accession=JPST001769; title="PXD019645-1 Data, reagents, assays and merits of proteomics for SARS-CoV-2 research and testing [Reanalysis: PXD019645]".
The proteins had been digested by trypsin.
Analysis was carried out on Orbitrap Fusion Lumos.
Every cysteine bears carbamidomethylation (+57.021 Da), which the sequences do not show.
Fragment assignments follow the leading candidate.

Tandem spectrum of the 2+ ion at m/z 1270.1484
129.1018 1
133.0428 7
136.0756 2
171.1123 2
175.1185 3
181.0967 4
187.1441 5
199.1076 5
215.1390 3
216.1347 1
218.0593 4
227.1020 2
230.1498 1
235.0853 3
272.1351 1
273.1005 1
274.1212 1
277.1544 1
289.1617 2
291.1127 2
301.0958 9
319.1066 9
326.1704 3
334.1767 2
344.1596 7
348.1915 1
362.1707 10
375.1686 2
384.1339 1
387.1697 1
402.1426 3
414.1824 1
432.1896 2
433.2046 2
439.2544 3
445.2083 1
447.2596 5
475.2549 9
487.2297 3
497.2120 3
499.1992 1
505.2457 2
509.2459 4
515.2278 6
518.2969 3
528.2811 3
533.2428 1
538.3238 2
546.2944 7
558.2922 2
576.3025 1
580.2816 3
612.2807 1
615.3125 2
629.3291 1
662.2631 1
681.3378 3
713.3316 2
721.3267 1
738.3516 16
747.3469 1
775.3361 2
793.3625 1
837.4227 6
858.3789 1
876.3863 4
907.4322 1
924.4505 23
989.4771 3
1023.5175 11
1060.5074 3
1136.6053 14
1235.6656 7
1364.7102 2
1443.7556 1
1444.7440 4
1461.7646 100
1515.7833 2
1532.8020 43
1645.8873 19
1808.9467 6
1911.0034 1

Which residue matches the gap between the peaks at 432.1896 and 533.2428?
It works out to 101.0532, which fits threonine (T) (residue mass 101.0477).

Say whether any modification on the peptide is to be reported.
No, there is none to report.

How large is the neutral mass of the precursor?
The calculation (m/z − 1.00728) × 2 returns 2538.282 Da.

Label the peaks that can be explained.
1461.76 is y14, 1532.80 is y15, 924.45 is y9, 1645.89 is y16, 738.35 is y7, 1136.61 is y11, 1023.52 is y10, 362.17 is int(PTY), 319.11 is int(CGT), 475.25 is int(PTYL), 301.10 is int(CGT-H2O), 1235.67 is y12, 344.16 is int(PTY-H2O), 133.04 is C(cam) immonium, 546.29 is int(PTYLA), 837.42 is y8, 515.23 is b5-H2O, 1808.95 is y17, 199.11 is int(TP), 187.14 is a2, 876.39 is b8-H2O, 1444.74 is y14-NH3, 218.06 is int(CG), 181.10 is int(TP-H2O), 509.25 is y4, 1060.51 is b10-H2O, 326.17 is int(PEV), 989.48 is b9-H2O, 580.28 is y5, 175.12 is y1, 439.25 is int(PEVL), 215.14 is b2, 1364.71 is y13, 375.17 is b3, 505.25 is a5, 136.08 is Y immonium, 538.32 is int(PEVLV), 1515.78 is y15-NH3, 432.19 is b4, 713.33 is b7-H2O, 289.16 is y2, 171.11 is int(TP-CO), 227.10 is int(PE), 612.28 is b6-H2O, 533.24 is b5, 721.33 is y7-NH3, 277.15 is int(YL), 414.18 is b4-H2O, 272.14 is y2-NH3, 274.12 is int(LC), 907.43 is y9-NH3, 1443.76 is y14-H2O, 348.19 is int(YLA)

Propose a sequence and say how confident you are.
TLCGTPTYLAPEVLVSVGTAGYNR, almost certain

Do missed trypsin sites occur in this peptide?
Count: 0.